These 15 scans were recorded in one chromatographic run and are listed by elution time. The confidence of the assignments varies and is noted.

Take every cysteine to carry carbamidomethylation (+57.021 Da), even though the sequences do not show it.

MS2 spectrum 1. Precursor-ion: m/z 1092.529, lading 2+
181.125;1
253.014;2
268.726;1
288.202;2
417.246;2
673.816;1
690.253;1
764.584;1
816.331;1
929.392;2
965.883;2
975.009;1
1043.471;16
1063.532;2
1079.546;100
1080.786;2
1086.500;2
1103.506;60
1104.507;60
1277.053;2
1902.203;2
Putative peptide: unassigned

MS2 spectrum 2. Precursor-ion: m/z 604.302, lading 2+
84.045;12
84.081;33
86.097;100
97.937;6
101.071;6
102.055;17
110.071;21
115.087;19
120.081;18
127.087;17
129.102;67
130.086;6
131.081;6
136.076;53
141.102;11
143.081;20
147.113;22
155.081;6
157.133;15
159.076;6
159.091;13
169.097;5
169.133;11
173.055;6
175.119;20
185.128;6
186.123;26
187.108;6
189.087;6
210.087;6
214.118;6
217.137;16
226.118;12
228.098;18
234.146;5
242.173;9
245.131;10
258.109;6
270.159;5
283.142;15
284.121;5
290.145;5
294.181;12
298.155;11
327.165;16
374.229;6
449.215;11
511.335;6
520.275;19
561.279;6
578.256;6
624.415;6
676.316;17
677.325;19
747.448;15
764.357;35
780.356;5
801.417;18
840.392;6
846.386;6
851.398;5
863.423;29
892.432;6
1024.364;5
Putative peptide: none found

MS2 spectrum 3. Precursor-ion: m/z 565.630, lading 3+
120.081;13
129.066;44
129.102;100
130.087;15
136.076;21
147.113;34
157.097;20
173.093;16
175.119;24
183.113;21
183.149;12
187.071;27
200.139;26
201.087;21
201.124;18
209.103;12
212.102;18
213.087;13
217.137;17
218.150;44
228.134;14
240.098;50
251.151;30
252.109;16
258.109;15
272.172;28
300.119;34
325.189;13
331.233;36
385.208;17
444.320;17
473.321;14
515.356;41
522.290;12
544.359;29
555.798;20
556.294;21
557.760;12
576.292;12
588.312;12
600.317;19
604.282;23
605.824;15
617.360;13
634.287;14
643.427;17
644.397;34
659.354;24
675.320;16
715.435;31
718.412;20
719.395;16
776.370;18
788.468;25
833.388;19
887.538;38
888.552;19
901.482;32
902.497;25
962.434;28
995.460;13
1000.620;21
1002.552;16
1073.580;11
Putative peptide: no confident match

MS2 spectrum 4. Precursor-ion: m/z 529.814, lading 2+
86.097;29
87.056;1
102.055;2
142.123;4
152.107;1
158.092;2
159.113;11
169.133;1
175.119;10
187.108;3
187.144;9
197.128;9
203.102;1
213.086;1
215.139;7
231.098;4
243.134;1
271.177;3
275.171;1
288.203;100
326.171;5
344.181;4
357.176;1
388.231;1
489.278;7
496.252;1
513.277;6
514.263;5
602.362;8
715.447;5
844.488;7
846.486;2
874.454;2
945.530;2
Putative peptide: LTTTKEPIR
P(correct): 45%
Assigned peaks: 86.097 = imm(L/I) | 102.055 = imm(E) | 158.092 = y1-NH3 | 175.119 = y1 | 187.144 = a2 | 197.128 = b2-H2O | 203.102 = int. TT | 215.139 = b2 | 271.177 = y2-NH3 | 288.203 = y2 | 844.488 = y7 | 945.530 = y8

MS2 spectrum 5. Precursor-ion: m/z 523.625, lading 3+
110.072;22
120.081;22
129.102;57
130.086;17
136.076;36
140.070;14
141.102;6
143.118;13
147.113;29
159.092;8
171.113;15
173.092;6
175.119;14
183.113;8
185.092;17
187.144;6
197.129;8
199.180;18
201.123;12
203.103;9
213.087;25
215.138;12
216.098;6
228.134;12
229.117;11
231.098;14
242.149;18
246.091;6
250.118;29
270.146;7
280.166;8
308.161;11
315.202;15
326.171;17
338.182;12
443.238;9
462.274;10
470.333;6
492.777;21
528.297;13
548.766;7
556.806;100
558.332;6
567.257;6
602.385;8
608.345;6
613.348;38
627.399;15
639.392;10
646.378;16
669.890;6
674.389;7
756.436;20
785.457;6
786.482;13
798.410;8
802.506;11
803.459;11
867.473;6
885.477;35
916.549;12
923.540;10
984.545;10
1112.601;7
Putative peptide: EITIAAKCRGPGPAK
P(correct): 85%
Calculated monoisotopic mass: 1567.8504 Da; Intensity explained: 33%; Cleavages seen: 5 of 14
Assigned peaks: 129.102 = y1-H2O | 130.086 = y1-NH3 | 147.113 = y1 | 201.123 = y2-NH3 | 215.138 = a2 | 315.202 = y3 | 326.171 = b3-H2O | 528.297 = b5 | 556.806 = y11^2 | 613.348 = y12^2 | 1112.601 = y11

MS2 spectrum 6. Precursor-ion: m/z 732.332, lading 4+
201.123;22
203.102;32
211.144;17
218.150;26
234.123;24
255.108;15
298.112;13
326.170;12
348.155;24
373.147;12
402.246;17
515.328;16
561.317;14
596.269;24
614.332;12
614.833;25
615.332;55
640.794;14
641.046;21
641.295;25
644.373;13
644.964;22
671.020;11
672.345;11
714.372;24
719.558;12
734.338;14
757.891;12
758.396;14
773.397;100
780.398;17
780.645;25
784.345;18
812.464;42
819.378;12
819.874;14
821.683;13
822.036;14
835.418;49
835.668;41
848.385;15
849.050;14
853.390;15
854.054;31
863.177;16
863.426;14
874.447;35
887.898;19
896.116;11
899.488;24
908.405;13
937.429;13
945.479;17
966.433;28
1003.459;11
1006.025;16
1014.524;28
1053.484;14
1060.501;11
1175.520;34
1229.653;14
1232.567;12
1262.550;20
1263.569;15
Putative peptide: not identified

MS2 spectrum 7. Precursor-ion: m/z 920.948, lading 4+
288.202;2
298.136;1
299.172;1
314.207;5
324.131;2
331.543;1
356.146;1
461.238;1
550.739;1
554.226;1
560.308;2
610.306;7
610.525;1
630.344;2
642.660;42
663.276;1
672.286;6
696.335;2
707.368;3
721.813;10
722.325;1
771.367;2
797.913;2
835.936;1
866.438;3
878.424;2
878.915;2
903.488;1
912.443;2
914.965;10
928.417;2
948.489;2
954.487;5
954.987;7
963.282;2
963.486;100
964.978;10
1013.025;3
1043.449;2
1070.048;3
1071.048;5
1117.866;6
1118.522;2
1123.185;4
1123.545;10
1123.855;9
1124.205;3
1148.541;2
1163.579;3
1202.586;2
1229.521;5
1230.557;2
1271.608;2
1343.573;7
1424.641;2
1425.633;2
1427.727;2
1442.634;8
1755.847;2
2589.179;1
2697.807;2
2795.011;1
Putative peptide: TIVPEEKESVEDGENVPPLNLGDDRPATSGTATSR
P(correct): 90%
Calculated monoisotopic mass: 3679.7813 Da; Intensity explained: 59%; Cleavages seen: 9 of 34; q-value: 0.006; From protein: Rhodanese domain-containing protein (NEMVEDRAFT_v1g120322, A7SJ76); Residues: 62-96
Assigned peaks: 314.207 = b3 | 356.146 = int. PEE | 610.306 = y12^2 | 642.660 = y19^3 | 696.335 = y14^2 | 866.438 = y17^2 | 878.424 = b16^2 | 914.965 = y18^2 | 948.489 = y10 | 954.487 = y19-H2O^2 | 954.987 = y19-NH3^2 | 963.486 = y19^2 | 1013.025 = y20^2 | 1070.048 = y21^2 | 1123.185 = y32^3 | 1202.586 = y12-NH3 | 1755.847 = b16

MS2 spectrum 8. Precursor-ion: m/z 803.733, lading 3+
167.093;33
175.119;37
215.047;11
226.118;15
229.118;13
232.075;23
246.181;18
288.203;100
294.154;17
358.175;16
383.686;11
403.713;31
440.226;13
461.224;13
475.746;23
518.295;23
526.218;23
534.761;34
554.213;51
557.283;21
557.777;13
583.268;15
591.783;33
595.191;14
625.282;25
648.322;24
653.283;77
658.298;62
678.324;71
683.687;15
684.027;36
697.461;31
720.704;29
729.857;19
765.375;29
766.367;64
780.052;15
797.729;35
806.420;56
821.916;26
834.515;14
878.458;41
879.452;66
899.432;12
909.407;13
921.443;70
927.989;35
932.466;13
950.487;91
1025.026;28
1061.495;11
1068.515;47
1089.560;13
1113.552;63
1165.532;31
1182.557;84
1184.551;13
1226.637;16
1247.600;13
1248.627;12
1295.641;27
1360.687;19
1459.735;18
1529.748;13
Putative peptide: not identified

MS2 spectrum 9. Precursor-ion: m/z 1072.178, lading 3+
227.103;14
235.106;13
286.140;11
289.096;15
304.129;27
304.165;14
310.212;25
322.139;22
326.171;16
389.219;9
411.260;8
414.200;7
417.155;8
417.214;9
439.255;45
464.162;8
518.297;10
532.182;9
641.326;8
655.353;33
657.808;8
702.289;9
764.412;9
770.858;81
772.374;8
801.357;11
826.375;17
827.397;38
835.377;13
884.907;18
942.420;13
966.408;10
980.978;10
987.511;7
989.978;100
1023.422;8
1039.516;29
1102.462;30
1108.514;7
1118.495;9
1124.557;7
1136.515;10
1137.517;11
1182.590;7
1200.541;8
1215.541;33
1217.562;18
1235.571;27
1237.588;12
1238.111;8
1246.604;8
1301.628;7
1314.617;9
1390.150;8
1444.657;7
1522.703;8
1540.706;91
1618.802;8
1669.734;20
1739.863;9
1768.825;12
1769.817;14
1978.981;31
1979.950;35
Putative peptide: no peptide assigned

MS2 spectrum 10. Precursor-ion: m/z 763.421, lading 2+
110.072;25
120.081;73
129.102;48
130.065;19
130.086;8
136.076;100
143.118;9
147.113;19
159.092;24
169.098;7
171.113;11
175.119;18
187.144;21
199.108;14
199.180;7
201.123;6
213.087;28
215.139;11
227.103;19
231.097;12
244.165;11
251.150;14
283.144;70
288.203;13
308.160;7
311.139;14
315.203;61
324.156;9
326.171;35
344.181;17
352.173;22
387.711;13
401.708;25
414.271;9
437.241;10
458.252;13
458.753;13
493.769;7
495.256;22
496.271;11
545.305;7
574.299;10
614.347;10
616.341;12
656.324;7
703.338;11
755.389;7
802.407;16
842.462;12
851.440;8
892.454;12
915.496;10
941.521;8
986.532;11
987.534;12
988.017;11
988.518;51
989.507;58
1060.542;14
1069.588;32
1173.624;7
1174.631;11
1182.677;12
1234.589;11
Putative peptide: no peptide assigned

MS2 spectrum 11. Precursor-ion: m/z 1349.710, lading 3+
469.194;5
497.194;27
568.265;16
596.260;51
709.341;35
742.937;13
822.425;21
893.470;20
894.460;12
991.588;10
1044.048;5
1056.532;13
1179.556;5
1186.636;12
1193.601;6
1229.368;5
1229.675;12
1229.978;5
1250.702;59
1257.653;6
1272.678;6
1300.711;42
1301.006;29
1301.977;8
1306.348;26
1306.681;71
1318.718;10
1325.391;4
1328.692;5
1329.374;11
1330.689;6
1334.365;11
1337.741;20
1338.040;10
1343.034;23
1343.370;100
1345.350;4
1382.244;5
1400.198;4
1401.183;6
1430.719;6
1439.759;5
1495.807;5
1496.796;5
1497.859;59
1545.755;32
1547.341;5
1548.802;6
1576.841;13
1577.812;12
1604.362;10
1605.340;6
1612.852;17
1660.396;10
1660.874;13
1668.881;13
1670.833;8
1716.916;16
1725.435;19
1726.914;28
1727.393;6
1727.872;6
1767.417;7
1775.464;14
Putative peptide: unassigned

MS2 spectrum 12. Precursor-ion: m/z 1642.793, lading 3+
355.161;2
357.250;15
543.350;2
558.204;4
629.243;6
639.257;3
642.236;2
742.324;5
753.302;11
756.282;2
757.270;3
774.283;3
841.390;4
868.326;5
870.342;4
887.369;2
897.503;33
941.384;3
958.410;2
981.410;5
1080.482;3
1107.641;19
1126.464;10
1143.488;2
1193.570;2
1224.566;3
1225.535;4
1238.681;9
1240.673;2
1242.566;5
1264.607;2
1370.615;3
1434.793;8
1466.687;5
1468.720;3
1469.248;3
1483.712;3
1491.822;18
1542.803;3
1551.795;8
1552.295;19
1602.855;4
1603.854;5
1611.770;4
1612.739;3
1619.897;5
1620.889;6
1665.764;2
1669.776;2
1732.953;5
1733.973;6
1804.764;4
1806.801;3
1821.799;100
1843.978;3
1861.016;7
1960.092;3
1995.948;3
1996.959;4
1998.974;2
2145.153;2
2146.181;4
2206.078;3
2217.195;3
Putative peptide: unidentified

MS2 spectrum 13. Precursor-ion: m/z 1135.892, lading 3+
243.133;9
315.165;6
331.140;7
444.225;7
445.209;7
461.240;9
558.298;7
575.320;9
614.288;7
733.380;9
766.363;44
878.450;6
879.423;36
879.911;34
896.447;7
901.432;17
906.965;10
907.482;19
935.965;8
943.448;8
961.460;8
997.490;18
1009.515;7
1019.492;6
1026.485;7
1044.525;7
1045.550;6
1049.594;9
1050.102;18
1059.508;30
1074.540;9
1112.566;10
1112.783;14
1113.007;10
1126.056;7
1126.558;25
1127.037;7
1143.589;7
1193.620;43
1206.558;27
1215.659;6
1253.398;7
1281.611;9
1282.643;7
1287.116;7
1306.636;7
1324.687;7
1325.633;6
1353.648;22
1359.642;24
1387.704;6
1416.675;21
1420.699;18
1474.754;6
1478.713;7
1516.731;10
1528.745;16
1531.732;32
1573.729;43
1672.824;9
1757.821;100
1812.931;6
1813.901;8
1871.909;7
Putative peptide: IFNSLLGAQESVEFLPEPEVFSASSLNMHGR
P(correct): 90%
Calculated monoisotopic mass: 3404.6711 Da; Intensity explained: 42%; Cleavages seen: 9 of 30; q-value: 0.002; From protein: Nuclear pore protein (NEMVEDRAFT_v1g242660, A7S3U8); Residues: 141-171
Assigned peaks: 315.165 = int. NSL | 444.225 = b4-H2O | 445.209 = b4-NH3 | 558.298 = b5-NH3 | 575.320 = b5 | 614.288 = y5 | 766.363 = y14^2 | 879.423 = y16^2 | 901.432 = y8 | 935.965 = y17^2 | 1059.508 = y10 | 1143.589 = b11-NH3 | 1206.558 = y11 | 1287.116 = y23-NH3^2 | 1359.642 = y25^2 | 1416.675 = y13-H2O | 1531.732 = y14 | 1757.821 = y16

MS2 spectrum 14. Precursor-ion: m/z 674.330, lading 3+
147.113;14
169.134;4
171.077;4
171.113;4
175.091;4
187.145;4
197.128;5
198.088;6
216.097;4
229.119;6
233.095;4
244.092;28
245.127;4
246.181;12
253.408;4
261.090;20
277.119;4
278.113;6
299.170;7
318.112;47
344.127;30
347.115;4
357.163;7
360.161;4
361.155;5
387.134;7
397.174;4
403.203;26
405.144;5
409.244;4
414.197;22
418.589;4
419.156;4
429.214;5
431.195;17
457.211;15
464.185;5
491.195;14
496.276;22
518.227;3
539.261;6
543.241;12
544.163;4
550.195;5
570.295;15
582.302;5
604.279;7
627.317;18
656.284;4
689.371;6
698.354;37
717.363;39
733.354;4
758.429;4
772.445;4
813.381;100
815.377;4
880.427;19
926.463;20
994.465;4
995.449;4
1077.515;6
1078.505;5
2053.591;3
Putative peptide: no peptide assigned

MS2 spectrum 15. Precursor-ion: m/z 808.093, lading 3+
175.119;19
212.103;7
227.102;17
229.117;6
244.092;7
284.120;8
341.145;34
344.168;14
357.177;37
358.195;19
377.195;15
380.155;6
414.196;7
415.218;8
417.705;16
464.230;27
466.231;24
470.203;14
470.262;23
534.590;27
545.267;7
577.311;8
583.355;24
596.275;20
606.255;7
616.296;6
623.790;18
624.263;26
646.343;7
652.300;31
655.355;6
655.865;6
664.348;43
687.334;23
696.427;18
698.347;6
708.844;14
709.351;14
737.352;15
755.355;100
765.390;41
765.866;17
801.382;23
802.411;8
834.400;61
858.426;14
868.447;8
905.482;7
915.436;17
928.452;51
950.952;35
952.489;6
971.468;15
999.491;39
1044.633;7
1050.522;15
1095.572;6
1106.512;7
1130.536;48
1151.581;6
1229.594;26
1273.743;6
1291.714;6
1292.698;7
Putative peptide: none found

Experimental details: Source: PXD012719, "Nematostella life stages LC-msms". The sample material stems from Nematostella vectensis. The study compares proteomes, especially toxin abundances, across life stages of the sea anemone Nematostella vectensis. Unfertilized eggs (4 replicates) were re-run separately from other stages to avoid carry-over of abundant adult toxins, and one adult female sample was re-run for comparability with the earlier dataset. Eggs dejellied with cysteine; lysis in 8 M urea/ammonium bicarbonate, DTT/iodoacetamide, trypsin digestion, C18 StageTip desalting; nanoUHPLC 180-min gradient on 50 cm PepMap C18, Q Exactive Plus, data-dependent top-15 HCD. The protein sample was treated with trypsin for digestion. Fragmented by HCD.